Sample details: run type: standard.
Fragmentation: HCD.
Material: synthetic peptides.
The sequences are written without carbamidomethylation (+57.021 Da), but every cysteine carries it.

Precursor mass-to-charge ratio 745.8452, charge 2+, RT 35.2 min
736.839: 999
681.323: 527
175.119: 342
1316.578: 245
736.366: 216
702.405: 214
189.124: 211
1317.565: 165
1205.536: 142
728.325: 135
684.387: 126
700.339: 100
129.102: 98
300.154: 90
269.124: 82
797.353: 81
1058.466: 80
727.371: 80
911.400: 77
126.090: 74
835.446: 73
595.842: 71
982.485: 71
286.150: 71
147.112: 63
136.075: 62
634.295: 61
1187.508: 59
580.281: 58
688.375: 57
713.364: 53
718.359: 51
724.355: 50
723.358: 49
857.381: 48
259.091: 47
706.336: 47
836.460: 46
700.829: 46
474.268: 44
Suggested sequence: ERFFNYCGLER (prob. 0.99)
Calculated mass: 1489.6772 Da
Precursor error: -0.9 ppm
Share of listed intensity explained: 59%
Order not fixed by the main ion series: G8-L9
Matched peaks:
136.08: imm(Y)
175.12: y1
269.12: b2-NH3
286.15: b2
300.15: int. GLE
474.27: y4
580.28: b4
634.30: y5
681.32: y10++
736.84: p-H2O++
797.35: y6
857.38: b6
911.40: y7
1058.47: y8
1187.51: b9
1205.54: y9
1316.58: b10